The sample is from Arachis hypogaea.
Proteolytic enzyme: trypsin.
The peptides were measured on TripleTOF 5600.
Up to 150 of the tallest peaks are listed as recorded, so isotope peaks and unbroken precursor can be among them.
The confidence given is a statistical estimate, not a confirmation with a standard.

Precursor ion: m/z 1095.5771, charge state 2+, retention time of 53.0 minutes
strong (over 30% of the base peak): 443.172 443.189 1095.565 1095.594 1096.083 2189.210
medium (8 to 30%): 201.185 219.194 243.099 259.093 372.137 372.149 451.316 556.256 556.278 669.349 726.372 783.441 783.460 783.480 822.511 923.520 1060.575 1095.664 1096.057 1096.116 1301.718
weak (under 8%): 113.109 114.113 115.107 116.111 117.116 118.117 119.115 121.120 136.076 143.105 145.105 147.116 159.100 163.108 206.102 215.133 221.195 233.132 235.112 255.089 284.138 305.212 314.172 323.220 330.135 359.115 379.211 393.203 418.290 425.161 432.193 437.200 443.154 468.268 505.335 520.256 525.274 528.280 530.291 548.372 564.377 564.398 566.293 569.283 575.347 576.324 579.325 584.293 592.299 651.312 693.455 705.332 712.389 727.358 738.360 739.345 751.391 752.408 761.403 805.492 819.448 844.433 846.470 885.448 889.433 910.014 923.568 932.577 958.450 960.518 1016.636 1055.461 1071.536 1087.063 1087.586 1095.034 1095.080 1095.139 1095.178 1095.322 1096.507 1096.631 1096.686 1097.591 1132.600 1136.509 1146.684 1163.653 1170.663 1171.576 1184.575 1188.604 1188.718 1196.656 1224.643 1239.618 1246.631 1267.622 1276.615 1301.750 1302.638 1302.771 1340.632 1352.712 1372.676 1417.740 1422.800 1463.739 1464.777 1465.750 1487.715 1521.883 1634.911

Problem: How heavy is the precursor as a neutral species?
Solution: 2189.140 Da. Working: subtract the proton mass 1.00728 from the m/z, then multiply by 2.

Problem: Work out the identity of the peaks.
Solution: y1+ 451.316, y2+ 564.398, y3+ 693.455, y4+ 822.511, y5+ 923.520, y6+ 1060.575, y7+ 1188.604, y8+ 1301.750, y9+ 1464.777, y10++ 761.403, y11+ 1634.911, y13++ 910.014, b2+ 243.099, b3+ 372.137, b4+ 443.172, b5+ 556.256, b6+ 669.349, b7+ 726.372, b8+ 889.433, b11+ 1267.622, y4-NH3+ 805.492, y7-H2O+ 1170.663, y7-NH3+ 1171.576, y10-H2O++ 752.408, b4-H2O+ 425.161, b6-H2O+ 651.312, a11+ 1239.618, prec-NH3++ 1087.063, prec++ 1095.565, internal-EAI 314.172, internal-LQH 379.211, immonium Y 136.076, tag ion 305.212, reporter ion 113.109, reporter ion 114.113, reporter ion 115.107, reporter ion 116.111, reporter ion 117.116, reporter ion 118.117, reporter ion 119.115, reporter ion 121.120, prec++ isotope 1096.057, y8+ isotope 1302.771

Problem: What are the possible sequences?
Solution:
  [+42.0106]-AEEAILGYLQHTEEIK[+304.2054] (prob. 99%)

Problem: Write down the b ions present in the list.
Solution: b2, b3, b4, b5, b6, b7, b8 and b11.

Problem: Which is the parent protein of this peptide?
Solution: PheRS DNA binding domain-containing protein (Ahy_A03g016536, A0A445E3K9), residues 2 to 17.

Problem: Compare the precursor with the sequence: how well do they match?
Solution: The calculated m/z equals 1095.5834; accordingly, the error equals -5.8 ppm.